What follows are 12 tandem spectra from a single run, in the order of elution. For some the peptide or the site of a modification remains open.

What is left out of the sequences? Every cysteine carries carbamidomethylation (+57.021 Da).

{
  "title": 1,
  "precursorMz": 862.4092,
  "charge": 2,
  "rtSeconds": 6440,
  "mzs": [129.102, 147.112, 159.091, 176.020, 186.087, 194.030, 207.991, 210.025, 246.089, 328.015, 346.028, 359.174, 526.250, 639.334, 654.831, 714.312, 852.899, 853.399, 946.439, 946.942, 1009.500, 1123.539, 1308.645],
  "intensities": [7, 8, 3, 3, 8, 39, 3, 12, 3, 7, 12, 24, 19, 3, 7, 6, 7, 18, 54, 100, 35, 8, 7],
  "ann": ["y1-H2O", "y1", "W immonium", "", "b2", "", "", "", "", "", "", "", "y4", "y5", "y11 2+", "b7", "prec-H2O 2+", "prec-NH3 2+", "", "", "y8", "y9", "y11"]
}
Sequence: ANNN(+0.98)GKNPSWLSYEK with an M+1 precursor
Confidence: 85%
Could also be: ANN(+0.98)NGKNPSWLSYEK with an M+1 precursor, 5%

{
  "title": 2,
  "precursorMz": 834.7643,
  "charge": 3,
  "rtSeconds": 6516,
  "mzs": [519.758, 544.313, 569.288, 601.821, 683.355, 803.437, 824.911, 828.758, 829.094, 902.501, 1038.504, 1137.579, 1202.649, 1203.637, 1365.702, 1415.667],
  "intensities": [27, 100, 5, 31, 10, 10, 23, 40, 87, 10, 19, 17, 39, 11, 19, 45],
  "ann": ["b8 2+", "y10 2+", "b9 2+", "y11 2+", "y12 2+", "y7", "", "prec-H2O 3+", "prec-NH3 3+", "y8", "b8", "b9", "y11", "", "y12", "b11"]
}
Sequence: NQRPELWNVYN(+0.98)GKVNKGESIR
Confidence: 90%
Could also be: -

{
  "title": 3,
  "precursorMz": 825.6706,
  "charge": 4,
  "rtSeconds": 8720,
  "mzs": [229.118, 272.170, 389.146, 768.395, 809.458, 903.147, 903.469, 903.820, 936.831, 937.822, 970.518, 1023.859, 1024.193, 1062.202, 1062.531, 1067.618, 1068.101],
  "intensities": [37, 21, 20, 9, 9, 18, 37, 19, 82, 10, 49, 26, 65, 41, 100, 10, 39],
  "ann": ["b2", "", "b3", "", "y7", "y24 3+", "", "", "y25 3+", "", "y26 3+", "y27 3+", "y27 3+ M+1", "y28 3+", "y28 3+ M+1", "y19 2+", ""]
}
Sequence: IDCTTDEDTLGGHFLHLLHGKKPSELHVK with an M+2 precursor
Confidence: 85%
Could also be: -

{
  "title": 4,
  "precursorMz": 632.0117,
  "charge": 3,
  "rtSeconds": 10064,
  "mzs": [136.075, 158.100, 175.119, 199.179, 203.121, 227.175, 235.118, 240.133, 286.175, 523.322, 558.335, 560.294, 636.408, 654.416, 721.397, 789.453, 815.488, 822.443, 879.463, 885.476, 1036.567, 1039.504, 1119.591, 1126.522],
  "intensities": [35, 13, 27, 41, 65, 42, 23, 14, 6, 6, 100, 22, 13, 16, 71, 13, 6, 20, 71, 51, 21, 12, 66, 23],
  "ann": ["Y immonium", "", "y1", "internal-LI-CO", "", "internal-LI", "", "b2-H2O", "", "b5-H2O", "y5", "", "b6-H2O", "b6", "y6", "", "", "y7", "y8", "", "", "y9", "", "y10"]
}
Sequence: EKGLILLSCGTYGNVLR with an M+1 precursor
Confidence: 99%
Could also be: -

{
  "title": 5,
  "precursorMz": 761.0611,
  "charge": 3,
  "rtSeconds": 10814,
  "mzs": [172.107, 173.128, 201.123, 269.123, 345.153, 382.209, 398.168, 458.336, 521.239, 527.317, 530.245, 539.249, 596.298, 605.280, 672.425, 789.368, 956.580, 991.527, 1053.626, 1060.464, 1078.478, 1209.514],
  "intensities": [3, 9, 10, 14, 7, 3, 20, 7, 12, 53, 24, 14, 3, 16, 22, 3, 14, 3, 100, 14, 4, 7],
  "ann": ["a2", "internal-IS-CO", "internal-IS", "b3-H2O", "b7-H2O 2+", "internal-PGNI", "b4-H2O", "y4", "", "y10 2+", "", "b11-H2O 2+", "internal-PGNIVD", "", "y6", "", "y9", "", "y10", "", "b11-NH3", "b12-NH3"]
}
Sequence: QASEPGHISTSMPGNIVDVLVK with an M+2 precursor
Confidence: 45%
Could also be: QATDPGHVSTTMPGNIVDVLVK with an M+2 precursor, 10%; QASEPGHVSTTMPGNIVDVLVK with an M+2 precursor, 5%

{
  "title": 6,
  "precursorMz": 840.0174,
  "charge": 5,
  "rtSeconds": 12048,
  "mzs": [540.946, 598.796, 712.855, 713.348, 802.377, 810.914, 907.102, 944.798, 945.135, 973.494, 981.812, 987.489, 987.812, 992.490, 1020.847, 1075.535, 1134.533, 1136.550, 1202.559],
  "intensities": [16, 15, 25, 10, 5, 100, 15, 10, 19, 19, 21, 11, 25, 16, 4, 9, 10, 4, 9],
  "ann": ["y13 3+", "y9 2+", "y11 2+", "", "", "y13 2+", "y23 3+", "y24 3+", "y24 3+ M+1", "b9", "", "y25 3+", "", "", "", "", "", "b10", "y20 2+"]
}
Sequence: VLDQAFGIEYVQITTIHSAMNDQPVIDAYHHEDLRR with an M+1 precursor
Confidence: 80%
Could also be: -

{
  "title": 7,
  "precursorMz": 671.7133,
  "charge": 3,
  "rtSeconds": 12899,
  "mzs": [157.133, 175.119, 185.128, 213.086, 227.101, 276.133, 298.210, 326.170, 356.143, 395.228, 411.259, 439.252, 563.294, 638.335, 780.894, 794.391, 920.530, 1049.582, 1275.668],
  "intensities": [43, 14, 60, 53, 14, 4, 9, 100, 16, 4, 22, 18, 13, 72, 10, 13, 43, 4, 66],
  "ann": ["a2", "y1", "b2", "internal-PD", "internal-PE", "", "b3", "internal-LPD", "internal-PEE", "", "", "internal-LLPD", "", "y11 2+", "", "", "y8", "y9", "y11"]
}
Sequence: ALLPDLLPEEPDALHVLR with an M+2 precursor
Confidence: 90%
Could also be: -

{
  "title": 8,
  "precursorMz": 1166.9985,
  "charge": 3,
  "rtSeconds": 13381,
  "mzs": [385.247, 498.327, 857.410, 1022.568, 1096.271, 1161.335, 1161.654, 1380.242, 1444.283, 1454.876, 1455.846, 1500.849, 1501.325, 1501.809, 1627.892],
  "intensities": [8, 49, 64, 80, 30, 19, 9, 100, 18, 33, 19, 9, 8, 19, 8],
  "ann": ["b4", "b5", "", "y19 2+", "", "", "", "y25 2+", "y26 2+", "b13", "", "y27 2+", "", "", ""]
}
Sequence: LVTAIIKPFKLDDVRESLSEIGVQGITVTEVK with an M+1 precursor
Confidence: 60%
Could also be: -

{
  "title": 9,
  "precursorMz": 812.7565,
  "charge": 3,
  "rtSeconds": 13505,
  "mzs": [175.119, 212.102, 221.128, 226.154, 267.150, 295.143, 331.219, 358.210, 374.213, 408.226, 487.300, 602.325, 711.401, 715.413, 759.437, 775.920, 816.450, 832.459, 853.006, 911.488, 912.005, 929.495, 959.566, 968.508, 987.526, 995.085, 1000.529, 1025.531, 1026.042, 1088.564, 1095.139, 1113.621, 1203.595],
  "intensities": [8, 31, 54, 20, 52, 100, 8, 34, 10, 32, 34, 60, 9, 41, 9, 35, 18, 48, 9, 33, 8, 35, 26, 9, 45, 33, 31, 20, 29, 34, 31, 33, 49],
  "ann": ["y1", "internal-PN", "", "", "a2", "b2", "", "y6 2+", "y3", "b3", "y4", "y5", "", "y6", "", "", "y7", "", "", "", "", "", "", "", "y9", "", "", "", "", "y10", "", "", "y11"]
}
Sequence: FFIVNLSPNSLDTGNTLDLAQR with an M+1 precursor
Confidence: 95%
Could also be: -

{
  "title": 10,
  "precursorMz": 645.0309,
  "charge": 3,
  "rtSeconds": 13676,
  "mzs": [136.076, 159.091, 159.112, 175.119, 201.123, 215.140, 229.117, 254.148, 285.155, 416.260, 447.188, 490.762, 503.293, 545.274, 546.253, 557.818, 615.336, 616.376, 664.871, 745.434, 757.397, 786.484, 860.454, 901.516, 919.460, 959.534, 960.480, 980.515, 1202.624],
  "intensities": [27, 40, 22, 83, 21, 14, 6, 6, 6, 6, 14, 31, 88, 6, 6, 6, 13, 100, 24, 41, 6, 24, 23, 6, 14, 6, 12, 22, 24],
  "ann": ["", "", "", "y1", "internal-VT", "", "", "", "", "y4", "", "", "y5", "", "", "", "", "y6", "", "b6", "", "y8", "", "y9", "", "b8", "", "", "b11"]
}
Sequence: IRVTFQVDADGLLSVAAR with an M+2 precursor
Confidence: 99%
Could also be: -

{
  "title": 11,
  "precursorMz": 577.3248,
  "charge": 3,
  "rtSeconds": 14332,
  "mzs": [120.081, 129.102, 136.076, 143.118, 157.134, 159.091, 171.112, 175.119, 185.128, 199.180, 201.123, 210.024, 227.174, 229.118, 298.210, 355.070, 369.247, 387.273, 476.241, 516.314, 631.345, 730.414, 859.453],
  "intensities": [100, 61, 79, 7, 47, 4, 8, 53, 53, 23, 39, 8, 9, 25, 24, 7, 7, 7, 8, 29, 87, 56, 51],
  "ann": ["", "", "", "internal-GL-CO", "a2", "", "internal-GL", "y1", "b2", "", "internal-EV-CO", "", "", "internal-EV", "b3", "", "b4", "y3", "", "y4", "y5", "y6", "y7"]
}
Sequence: LALALMSGLEVDELVR with an M+1 precursor
Confidence: 98%
Could also be: -

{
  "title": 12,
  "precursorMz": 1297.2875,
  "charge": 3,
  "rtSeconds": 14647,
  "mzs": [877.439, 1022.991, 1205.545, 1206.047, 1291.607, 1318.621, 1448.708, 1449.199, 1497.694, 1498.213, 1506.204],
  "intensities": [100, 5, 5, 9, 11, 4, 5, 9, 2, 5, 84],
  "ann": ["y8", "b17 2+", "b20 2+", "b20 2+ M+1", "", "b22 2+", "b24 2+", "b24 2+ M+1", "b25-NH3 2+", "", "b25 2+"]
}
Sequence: NRLEQSDVMTWLEGNRDSYDLIFIDPPTFSNSK with an M+2 precursor
Confidence: 50%
Could also be: NRLEQSDVM(+15.99)AWLEANRDSYDLIFIDPPTFSNSK with an M+2 precursor, 5%

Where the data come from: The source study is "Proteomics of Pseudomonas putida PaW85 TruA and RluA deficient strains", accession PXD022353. Species sampled: Pseudomonas putida KT2440. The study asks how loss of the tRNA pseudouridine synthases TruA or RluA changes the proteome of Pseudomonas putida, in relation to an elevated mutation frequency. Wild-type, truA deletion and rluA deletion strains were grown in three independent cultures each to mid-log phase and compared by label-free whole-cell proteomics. The protease used was trypsin. Instrument = LTQ Orbitrap XL.